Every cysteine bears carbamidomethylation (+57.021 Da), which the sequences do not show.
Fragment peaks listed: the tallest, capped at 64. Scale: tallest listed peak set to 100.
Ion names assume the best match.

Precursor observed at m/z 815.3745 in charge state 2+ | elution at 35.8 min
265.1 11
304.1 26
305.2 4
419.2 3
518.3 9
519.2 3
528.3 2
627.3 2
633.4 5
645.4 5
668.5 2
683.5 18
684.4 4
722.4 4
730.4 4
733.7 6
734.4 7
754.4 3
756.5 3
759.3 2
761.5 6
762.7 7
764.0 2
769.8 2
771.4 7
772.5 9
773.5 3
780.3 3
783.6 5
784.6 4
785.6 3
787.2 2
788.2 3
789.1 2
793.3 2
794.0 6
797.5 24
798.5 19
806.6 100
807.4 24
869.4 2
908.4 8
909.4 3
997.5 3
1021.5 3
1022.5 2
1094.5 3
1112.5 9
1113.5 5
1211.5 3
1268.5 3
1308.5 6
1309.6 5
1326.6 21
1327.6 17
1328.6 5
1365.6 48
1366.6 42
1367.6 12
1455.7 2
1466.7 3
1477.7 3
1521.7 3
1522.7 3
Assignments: {"265.1": "b2", "304.1": "y2", "419.2": "y3", "518.3": "y4", "519.2": "y4+i", "633.4": "y5", "683.5": "y11^2", "722.4": "b6", "761.5": "y6", "806.6": "precursor-18^2", "869.4": "b7", "908.4": "y7", "909.4": "y7+i", "997.5": "b8", "1021.5": "y8", "1022.5": "y8+i", "1094.5": "b9-18", "1112.5": "b9", "1113.5": "b9+i", "1211.5": "b10", "1268.5": "y10", "1308.5": "b11-18", "1326.6": "b11", "1327.6": "b11+i", "1365.6": "y11", "1366.6": "y11+i", "1455.7": "b12", "1466.7": "y12"}
Candidate sequences:
#1 [Delta:H(2)C(2)]-HTPSCLFQDVDER [85%]
#2 another sequence or form [15%]
Calculated mass: 1628.7253 Da; Precursor error: +5.6 ppm; Share of listed intensity explained: 64%; Bond coverage: 11 of 12; Measured neutral mass: 1628.734 Da; Residues the ladder does not order: S4-C5

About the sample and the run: Mass spectrometer Orbitrap Fusion ETD, fragmentation CID. Fragment m/z values are accurate only to about 0.5. The sample consists of synthetic peptides.